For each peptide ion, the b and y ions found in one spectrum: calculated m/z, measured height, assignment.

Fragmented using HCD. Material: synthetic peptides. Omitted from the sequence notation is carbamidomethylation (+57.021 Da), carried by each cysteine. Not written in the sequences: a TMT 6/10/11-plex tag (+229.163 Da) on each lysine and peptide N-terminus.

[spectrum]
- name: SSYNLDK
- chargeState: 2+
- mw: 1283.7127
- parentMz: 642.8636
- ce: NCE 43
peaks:
317.202 <41> "b1"; 376.276 <100> "y1"; 404.234 <36> "b2"; 491.303 <24> "y2"; 567.298 <21> "b3"; 604.387 <16> "y3"; 681.341 <55> "b4"; 718.430 <13> "y4"; 794.425 <16> "b5"; 881.493 <8> "y5"
909.452 <32> "b6"; 968.525 <7> "y6"

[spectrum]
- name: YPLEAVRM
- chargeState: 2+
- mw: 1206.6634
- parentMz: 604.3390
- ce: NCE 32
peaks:
150.058 <2> "y1"; 306.159 <3> "y2"; 393.234 <55> "b1"; 405.228 <1> "y3"; 408.226 <2> "y7^2+"; 476.265 <20> "y4"; 490.286 <2> "b2"; 529.813 <26> "b7^2+"; 603.370 <10> "b3"; 605.308 <4> "y5"
718.392 <3> "y6"; 732.413 <36> "b4"; 803.450 <32> "b5"; 815.444 <100> "y7"; 902.518 <13> "b6"

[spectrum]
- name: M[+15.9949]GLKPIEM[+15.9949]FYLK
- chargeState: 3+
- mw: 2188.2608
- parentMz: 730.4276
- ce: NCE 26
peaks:
376.276 <58> "y1"; 452.788 <100> "b4^2+"; 489.360 <61> "y2"; 557.857 <62> "b6^2+"; 622.378 <89> "b7^2+"; 652.423 <52> "y3"; 695.896 <32> "b8^2+"; 769.430 <36> "b9^2+"; 799.492 <33> "y4"; 850.961 <42> "b10^2+"
907.039 <33> "y11^2+"; 907.503 <65> "b11^2+"; 946.527 <32> "y5"; 1075.570 <20> "y6"; 1285.706 <30> "y8"

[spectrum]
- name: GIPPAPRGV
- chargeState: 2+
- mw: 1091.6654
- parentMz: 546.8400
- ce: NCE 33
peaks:
175.108 <1> "y2"; 287.192 <22> "b1"; 347.206 <5> "y7^2+"; 400.276 <100> "b2"; 428.262 <5> "y4"; 459.790 <33> "b7^2+"; 488.301 <4> "b8^2+"; 499.299 <2> "y5"; 596.352 <9> "y6"; 665.418 <32> "b5"
693.404 <90> "y7"; 806.488 <3> "y8"

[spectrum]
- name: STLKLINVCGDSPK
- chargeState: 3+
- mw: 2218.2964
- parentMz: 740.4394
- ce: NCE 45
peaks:
237.168 <3> "y2^2+"; 317.202 <40> "b1"; 376.276 <65> "y1"; 418.250 <44> "b2"; 444.800 <87> "b4^2+"; 473.328 <100> "y2"; 501.342 <49> "b5^2+"; 531.334 <39> "b3"; 557.884 <22> "b6^2+"; 560.361 <66> "y3"
614.905 <35> "b7^2+"; 664.439 <5> "b8^2+"; 675.387 <6> "y4"; 888.592 <28> "b4"; 892.440 <16> "y6"; 991.508 <5> "y7"; 1001.676 <13> "b5"; 1105.551 <6> "y8"; 1114.760 <5> "b6"; 1218.635 <2> "y9"
1228.803 <6> "b7"; 1331.719 <2> "y10"

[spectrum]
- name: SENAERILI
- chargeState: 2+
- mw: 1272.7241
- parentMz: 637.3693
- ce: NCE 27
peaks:
132.102 <2> "y1"; 245.186 <18> "y2"; 317.202 <11> "b1"; 446.245 <23> "b2"; 458.738 <61> "b6^2+"; 514.371 <24> "y4"; 515.280 <25> "b7^2+"; 560.288 <9> "b3"; 571.822 <100> "b8^2+"; 631.325 <13> "b4"
643.414 <4> "y5"; 714.451 <5> "y6"; 760.367 <24> "b5"; 828.494 <15> "y7"

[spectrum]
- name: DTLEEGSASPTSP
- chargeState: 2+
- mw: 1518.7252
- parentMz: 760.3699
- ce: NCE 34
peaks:
116.071 <38> "y1"; 203.103 <44> "y2"; 304.150 <5> "y3"; 345.197 <100> "b1"; 401.203 <24> "y4"; 446.245 <8> "b2"; 559.329 <16> "b3"; 688.371 <35> "b4"; 817.414 <23> "b5"; 874.436 <21> "b6"
961.468 <28> "b7"; 1032.505 <32> "b8"; 1119.537 <47> "b9"

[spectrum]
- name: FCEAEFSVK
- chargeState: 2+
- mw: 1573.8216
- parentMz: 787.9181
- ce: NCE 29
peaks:
376.276 <100> "y1"; 377.239 <55> "b1"; 475.344 <29> "y2"; 537.269 <28> "b2"; 562.376 <48> "y3"; 666.312 <55> "b3"; 709.445 <62> "y4"; 737.349 <33> "b4"; 838.487 <30> "y5"; 866.392 <81> "b5"
909.524 <60> "y6"; 1013.460 <40> "b6"; 1038.567 <24> "y7"; 1100.492 <38> "b7"; 1198.598 <55> "y8"

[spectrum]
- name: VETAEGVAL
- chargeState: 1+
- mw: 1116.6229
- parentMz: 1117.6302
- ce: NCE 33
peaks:
203.139 <2> "y2"; 329.239 <36> "b1"; 458.281 <58> "b2"; 559.329 <50> "b3"; 630.366 <49> "b4"; 759.409 <72> "b5"; 816.430 <100> "b6"; 915.498 <81> "b7"; 986.536 <38> "b8"

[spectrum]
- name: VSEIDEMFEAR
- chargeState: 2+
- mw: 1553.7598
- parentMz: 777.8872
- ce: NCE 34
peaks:
175.119 <39> "y1"; 246.156 <100> "y2"; 329.239 <53> "b1"; 375.199 <4> "y3"; 416.271 <14> "b2"; 522.267 <4> "y4"; 545.313 <35> "b3"; 653.308 <28> "y5"; 658.397 <18> "b4"; 773.424 <82> "b5"
782.350 <78> "y6"; 897.377 <14> "y7"; 902.467 <55> "b6"; 1010.461 <18> "y8"; 1033.507 <41> "b7"; 1139.504 <8> "y9"; 1180.576 <17> "b8"; 1226.536 <62> "y10"; 1309.618 <38> "b9"; 1380.655 <14> "b10"